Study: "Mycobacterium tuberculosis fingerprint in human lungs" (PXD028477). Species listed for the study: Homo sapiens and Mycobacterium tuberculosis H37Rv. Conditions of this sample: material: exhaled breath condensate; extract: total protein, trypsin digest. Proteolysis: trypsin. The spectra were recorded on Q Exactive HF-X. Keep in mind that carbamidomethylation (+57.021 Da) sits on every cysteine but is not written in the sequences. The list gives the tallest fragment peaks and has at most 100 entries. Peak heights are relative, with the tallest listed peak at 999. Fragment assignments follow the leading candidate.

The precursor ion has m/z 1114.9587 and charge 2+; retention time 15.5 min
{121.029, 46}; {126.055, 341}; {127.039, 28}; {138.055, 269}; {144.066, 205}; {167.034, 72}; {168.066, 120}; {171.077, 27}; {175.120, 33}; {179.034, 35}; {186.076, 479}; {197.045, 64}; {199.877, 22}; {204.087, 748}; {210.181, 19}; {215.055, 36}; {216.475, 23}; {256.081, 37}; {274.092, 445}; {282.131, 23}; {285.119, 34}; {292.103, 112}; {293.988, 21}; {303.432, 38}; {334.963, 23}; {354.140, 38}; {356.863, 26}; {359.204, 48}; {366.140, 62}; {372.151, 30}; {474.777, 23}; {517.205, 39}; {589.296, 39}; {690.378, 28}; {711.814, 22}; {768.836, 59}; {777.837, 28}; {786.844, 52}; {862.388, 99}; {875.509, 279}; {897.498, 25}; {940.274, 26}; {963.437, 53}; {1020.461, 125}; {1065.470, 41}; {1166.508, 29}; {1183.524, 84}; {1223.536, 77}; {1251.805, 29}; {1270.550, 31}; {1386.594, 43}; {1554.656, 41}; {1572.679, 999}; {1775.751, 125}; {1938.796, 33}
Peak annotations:
175.12	y1 +R
359.20	y3 +SP
589.30	y5 +TE
862.39	y8 +GSE
963.44	y9 +T
1020.46	y10 +G
1183.52	y11 +Y
1270.55	y12 +S
1166.51	y11-17
285.12	b4-18
372.15	b5-18
138.06	HexNAc fragment
144.07	HexNAc fragment
168.07	HexNAc-2H2O
186.08	HexNAc-H2O
204.09	HexNAc
274.09	NeuAc-H2O
292.10	NeuAc
366.14	HexHexNAc
786.84	Y0^2
1572.68	Y0
1775.75	Y1
Shortlist:
* GGSTSYGTGSETESPR and O-linked sugar of composition HexNAc1Hex1NeuAc1 (+656.228 Da), position not fixed by the fragments (confidence 90%)
Neutral mass: 2227.903 Da